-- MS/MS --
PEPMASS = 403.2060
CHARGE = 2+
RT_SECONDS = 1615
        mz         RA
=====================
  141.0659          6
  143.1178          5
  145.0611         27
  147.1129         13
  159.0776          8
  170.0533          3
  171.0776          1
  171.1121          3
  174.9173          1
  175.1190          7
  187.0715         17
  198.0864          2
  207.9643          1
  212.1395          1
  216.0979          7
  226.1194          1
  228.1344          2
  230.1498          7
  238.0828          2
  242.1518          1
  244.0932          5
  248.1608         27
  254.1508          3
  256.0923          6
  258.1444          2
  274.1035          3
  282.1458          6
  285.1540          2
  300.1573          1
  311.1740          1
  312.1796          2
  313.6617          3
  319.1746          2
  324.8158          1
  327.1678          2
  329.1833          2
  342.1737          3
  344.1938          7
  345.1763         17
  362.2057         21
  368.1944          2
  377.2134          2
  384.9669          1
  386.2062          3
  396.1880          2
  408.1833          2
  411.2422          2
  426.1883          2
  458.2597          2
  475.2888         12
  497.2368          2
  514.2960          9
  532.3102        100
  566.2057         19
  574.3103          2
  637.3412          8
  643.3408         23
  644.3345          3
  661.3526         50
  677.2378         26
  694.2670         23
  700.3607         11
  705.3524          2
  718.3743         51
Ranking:
- SGEGLNTK | firm, 99%
Molecular formula: C32H56N10O14
Monoisotopic mass: 804.3977 Da
Precursor error: -0.4 ppm
Observed mass: 804.397 Da
Order not shown by the fragments: none
Peak labels: 147.1129 y1+; 248.1608 y2+; 362.2057 y3+; 475.2888 y4+; 532.3102 y5+; 661.3526 y6+; 718.3743 y7+; 145.0611 b2+; 274.1035 b3+; 230.1498 y2-H2O+; 344.1938 y3-H2O+; 345.1763 y3-NH3+; 458.2597 y4-NH3+; 514.2960 y5-H2O+; 258.1444 y5-NH3++; 643.3408 y6-H2O+; 700.3607 y7-H2O+; 256.0923 b3-H2O+; 143.1178 internal GL-CO; 159.0776 internal GE-CO; 171.1121 internal GL; 187.0715 internal GE; 198.0864 internal NT-H2O; 216.0979 internal NT; 228.1344 internal LN; 244.0932 internal GEG; 282.1458 internal EGL-H2O; 285.1540 internal GLN; 300.1573 internal EGL; 311.1740 internal LNT-H2O; 329.1833 internal LNT; 386.2062 internal GLNT

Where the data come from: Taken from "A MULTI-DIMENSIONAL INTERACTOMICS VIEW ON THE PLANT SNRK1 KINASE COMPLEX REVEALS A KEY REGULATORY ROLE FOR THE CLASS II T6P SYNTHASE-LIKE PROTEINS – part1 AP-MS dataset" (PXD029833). The biological material was derived from Arabidopsis thaliana. enzyme=trypsin.